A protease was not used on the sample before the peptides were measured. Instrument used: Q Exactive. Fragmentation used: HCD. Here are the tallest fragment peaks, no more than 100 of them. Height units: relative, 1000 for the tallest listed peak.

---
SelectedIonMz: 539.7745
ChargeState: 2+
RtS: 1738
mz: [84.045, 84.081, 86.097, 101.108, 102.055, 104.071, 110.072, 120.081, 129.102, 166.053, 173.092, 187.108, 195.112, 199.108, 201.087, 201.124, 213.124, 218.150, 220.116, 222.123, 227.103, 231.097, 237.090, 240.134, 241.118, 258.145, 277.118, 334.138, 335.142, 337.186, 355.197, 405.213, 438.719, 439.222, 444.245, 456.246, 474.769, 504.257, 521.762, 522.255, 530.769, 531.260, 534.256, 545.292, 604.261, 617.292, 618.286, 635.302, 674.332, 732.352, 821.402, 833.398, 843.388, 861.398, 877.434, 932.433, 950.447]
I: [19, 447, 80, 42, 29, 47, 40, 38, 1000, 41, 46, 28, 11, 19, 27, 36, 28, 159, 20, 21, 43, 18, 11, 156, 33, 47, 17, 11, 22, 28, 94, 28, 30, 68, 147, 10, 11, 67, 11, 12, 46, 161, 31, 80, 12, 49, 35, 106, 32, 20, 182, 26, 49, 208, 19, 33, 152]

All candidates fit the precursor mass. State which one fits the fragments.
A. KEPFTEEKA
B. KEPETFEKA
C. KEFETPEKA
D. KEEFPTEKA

C, which is KEFETPEKA.

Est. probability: 99%
Peak assignments: 84.081 (immonium K-NH3); 861.398 (b7); 821.402 (y7); 531.260 (prec-NH3^2); 218.150 (y2); 240.134 (b2-H2O); 950.447 (y8); 444.245 (y4); 635.302 (b5); 355.197 (int(PEK)); 545.292 (y5); 843.388 (b7-H2O); 617.292 (b5-H2O); 258.145 (b2); 530.769 (prec-H2O^2); 227.103 (int(PE)); 101.108 (a1); 120.081 (immonium F); 201.124 (y2-NH3); 241.118 (b2-NH3); 932.433 (y8-H2O); 674.332 (y6); 534.256 (b4); 102.055 (immonium E); 337.186 (int(PEK-H2O)); 405.213 (b3); 833.398 (a7); 732.352 (b6); 199.108 (int(TP)); 84.045 (immonium E-H2O); 231.097 (int(ET)); 277.118 (int(EF)); 456.246 (int(TPEK))